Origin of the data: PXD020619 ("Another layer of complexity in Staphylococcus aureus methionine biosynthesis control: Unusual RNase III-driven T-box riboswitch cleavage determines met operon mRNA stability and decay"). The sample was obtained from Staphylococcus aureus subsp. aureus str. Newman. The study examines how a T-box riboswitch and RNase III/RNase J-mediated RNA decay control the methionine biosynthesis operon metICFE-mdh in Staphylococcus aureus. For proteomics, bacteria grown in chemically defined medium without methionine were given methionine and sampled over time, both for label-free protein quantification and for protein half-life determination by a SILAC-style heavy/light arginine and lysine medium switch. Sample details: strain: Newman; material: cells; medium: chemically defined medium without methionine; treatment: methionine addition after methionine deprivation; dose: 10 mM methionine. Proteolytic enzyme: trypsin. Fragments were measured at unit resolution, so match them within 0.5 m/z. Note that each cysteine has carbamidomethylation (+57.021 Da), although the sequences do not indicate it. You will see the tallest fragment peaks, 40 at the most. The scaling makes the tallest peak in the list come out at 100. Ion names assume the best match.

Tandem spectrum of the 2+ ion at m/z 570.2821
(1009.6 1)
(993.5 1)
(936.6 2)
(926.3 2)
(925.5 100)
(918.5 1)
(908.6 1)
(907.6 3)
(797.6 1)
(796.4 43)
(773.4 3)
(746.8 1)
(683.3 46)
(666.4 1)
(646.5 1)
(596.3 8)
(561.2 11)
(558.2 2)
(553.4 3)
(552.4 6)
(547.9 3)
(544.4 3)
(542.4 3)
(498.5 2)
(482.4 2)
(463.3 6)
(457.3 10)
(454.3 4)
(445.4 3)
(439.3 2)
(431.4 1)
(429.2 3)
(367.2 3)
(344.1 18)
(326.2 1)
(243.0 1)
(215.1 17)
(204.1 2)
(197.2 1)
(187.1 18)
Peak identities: {"y2": 204.1, "y3": 367.2, "y4": 482.4, "y5": 596.3, "y6": 683.3, "y7": 796.4, "y8": 925.5, "y8 2+": 463.3, "b2": 215.1, "b3": 344.1, "b4": 457.3, "b5": 544.4, "b7": 773.4, "b9": 993.5, "y8-H2O": 907.6, "y8-H2O 2+": 454.3, "b2-H2O": 197.2, "b3-H2O": 326.2, "b4-H2O": 439.3, "b8-H2O": 918.5, "a4": 429.2, "y2-NH3 or a2": 187.1, "precursor-H2O 2+": 561.2, "y8-H2O iso1": 908.6, "y8 iso1": 926.3}
Candidate peptides:
1. TLEISNDYGK (confident)
Modifications: none
Formula: C49H78N12O19
Calculated mass: 1138.5506 Da
Precursor error: -0.9 ppm
Share of listed intensity explained: 90%
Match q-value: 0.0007
Protein match: Uncharacterized protein (NWMN_1135, A0A0H3KCE0)